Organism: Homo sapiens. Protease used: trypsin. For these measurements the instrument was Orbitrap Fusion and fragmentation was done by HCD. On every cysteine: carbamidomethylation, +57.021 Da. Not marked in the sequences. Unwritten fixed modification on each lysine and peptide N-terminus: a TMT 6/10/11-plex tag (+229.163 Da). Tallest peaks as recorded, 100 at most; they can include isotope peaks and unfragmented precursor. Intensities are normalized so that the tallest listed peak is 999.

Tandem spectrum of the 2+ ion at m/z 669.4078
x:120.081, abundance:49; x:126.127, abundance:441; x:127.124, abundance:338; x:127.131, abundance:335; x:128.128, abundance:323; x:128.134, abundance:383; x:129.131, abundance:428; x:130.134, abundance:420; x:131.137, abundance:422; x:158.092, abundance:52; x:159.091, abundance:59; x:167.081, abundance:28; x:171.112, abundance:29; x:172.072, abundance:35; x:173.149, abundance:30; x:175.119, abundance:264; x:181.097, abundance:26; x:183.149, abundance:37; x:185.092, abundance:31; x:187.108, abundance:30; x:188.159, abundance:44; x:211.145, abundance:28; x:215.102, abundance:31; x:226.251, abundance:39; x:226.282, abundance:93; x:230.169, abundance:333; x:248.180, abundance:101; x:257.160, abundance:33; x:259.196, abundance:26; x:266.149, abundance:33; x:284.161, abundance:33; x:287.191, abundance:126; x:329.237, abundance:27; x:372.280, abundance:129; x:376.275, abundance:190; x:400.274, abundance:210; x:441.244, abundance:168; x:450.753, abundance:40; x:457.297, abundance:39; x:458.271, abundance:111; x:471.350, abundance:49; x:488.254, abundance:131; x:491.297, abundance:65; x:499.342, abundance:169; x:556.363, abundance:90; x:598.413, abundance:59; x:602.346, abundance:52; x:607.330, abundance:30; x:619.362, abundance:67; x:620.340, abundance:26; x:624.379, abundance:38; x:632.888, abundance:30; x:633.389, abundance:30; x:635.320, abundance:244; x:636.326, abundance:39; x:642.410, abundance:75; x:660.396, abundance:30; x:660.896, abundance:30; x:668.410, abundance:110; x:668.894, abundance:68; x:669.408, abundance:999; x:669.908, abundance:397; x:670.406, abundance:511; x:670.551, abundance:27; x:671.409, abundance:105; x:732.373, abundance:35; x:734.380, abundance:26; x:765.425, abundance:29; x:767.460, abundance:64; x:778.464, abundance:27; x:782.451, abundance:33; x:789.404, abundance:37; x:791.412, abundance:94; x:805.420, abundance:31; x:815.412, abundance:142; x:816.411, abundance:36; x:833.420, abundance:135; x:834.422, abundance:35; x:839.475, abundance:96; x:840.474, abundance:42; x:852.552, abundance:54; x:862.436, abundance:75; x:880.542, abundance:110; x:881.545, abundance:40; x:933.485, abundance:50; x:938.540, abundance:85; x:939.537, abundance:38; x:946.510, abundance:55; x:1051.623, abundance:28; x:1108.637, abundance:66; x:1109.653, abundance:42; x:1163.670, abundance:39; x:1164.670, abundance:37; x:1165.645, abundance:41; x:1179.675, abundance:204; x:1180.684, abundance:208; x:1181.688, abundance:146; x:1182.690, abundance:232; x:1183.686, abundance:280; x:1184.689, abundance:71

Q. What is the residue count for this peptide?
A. Residues: 11.

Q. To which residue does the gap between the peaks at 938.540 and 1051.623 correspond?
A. A difference of 113.083 is observed; it matches leucine or isoleucine (L/I), residue mass 113.084.

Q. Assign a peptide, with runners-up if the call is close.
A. GLVGNPLPSVR (99%)

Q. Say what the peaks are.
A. 126.127 = reporter, 127.124 = reporter, 127.131 = reporter, 128.128 = reporter, 128.134 = reporter, 129.131 = reporter, 130.134 = reporter, 131.137 = reporter, 158.092 = y1-NH3, 175.119 = y1, 230.169 = intact tag, 257.160 = y2-NH3, 259.196 = a1, 266.149 = internal PSV-H2O, 284.161 = internal PSV, 287.191 = b1, 372.280 = a2, 400.274 = b2, 441.244 = y4-NH3, 458.271 = y4, 471.350 = a3, 499.342 = b3, 556.363 = b4, 660.396 = precursor-H2O²⁺, 660.896 = precursor-NH3²⁺, 669.408 = precursor²⁺, 669.908 = precursor²⁺ M+1, 670.406 = precursor²⁺ M+2, 765.425 = y7-NH3, 767.460 = b6, 782.451 = y7, 839.475 = y8, 840.474 = y8 M+1, 852.552 = a7, 880.542 = b7, 881.545 = b7 M+1, 938.540 = y9, 939.537 = y9 M+1, 1051.623 = y10